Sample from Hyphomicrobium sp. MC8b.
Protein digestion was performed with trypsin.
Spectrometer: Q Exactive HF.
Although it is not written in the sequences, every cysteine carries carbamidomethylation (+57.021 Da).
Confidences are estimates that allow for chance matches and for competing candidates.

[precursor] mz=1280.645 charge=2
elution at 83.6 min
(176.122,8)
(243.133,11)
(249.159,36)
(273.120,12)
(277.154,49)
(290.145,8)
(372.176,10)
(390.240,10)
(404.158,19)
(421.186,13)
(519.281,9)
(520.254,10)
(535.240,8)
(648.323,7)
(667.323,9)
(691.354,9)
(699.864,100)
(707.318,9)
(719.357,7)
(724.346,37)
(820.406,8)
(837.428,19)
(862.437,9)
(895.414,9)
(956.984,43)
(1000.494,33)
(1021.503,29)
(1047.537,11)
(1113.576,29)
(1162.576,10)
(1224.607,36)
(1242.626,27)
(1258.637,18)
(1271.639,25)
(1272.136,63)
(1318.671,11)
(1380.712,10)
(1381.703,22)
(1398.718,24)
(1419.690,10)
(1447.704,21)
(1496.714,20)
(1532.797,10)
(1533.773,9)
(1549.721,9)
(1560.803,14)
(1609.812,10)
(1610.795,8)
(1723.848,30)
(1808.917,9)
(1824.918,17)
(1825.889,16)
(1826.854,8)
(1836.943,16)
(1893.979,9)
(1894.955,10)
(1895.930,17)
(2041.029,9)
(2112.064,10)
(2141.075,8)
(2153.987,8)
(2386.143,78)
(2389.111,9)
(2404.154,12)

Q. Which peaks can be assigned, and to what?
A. y2 +DR (290.145) | y3 +M (421.186) | y4 +V (520.254) | y5 +F (667.323) | y6 +G (724.346) | y7 +L (837.428) | y8 +Y (1000.494) | y9 +I (1113.576) | y10 +E (1242.626) | y11 +R (1398.718) | y11++ (699.864) | y16++ (956.984) | y17++ +E (1021.503) | b2 +LY (277.154) | b3 +I (390.240) | b4 +E (519.281) | b5 +E (648.323) | b6 +A (719.357) | b7 +T (820.406) | b9 +NI (1047.537) | b10 +D (1162.576) | b11 +R (1318.671) | b12 +E (1447.704) | b13 +I (1560.803) | b14 +Y (1723.848) | b14++ (862.437) | b15 +L (1836.943) | b16 +G (1893.979) | b17 +F (2041.029) | b20 +VMD (2386.143) | y2-NH3 (273.120) | y3-NH3 (404.158) | y6-NH3 (707.318) | y10-H2O (1224.607) | y11-H2O (1380.712) | y11-NH3 (1381.703) | y11-NH3++ (691.354) | y12-NH3 (1496.714) | y13-NH3 (1609.812) | y16-H2O (1894.955) | y16-NH3 (1895.930) | a2 (249.159) | a13 (1532.797) | parent-H2O++ (1271.639) | parent-NH3++ (1272.136) | internal IE (243.133) | internal IEE (372.176) | internal YIEE (535.240)

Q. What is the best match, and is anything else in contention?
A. LYIEEATNIDREIYLGFVMDR, 99%

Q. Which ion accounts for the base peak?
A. The ion observed at m/z 699.864 is y11++. It represents the last 11 residues (REIYLGFVMDR), charge 2+.